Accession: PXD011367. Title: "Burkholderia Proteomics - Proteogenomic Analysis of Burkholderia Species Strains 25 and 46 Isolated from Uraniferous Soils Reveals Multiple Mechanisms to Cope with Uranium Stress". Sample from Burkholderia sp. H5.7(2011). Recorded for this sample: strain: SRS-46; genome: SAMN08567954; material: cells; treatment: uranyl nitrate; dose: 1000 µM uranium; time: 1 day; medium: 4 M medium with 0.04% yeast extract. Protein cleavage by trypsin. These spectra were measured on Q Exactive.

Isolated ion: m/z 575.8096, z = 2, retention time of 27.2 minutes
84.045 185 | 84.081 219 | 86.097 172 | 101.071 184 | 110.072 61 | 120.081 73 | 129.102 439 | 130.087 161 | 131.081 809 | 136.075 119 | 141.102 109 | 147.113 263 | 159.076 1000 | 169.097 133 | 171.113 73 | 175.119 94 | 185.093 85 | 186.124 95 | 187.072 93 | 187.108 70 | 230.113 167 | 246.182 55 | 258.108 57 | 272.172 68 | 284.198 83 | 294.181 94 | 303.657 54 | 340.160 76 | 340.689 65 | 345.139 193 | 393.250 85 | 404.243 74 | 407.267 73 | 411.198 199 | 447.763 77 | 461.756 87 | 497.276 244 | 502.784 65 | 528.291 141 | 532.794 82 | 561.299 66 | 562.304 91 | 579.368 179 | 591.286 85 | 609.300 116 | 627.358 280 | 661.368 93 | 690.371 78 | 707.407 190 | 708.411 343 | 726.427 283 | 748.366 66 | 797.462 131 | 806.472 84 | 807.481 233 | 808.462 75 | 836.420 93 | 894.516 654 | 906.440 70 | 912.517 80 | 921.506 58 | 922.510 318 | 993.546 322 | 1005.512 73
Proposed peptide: SAADVEGKFVK
Probability: 99%
Other possibilities: none in contention
Modifications: none | Monoisotopic mass: 1149.6030 Da | Mass error: +1.4 ppm | Share of listed intensity explained: 39% | Bond coverage: 7 of 10 | From protein: Elongation factor G (fusA, A0A0J5VT33) | Location: 495-505 | Residues whose order the peaks leave open: S1-A2, E6-K8
Fragment ions: 147.113 (y1) | 246.182 (y2) | 393.250 (y3) | 707.407 (y6) | 806.472 (y7) | 921.506 (y8) | 159.076 (b2) | 230.113 (b3) | 345.139 (b4) | 129.102 (y1-H2O) | 130.087 (y1-NH3) | 690.371 (y6-NH3) | 131.081 (a2) | 258.108 (internal AAD) | 84.045 (imm. E-H2O) | 84.081 (imm. K-NH3) | 120.081 (imm. F)